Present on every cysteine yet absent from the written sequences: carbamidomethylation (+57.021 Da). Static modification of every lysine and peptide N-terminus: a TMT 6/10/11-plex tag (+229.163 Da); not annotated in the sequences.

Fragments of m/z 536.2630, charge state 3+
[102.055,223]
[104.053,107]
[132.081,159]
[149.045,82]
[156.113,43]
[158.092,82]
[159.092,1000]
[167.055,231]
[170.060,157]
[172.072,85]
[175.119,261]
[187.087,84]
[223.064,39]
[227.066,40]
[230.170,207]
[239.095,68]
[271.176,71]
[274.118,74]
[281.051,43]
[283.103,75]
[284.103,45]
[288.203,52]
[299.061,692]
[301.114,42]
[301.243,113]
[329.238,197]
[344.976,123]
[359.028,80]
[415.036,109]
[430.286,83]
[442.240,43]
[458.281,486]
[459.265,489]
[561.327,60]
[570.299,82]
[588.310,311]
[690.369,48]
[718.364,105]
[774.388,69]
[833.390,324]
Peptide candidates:
  VEMEDWEGNLR (confidence 0.99)
Mass error: +0.7 ppm; Cleavages seen: 8 of 10; Source protein: Angiopoietin-related protein 7 (ANGPTL7, O43827); Protein positions: 221-231; Taxon: Homo sapiens; Neutral mass: 1605.767 Da; Order not fixed by the main ion series: M3-E4, G8-N9
Annotated peaks: 102.055 -> imm E, 104.053 -> imm M, 158.092 -> y1-NH3, 159.092 -> imm W, 172.072 -> internal GN, 175.119 -> y1, 230.170 -> whole tag, 271.176 -> y2-NH3, 283.103 -> internal EGN-H2O, 288.203 -> y2, 301.114 -> internal EGN, 301.243 -> a1, 329.238 -> b1, 430.286 -> a2, 442.240 -> y4-NH3, 458.281 -> b2, 459.265 -> y4, 561.327 -> a3, 570.299 -> y5-H2O, 588.310 -> y5, 690.369 -> a4, 718.364 -> b4, 774.388 -> y6, 833.390 -> b5

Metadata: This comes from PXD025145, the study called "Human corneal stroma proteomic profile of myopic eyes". Source organism: Homo sapiens. Enzyme: trypsin. The mass spectrometer used was Q Exactive, with HCD as the fragmentation method.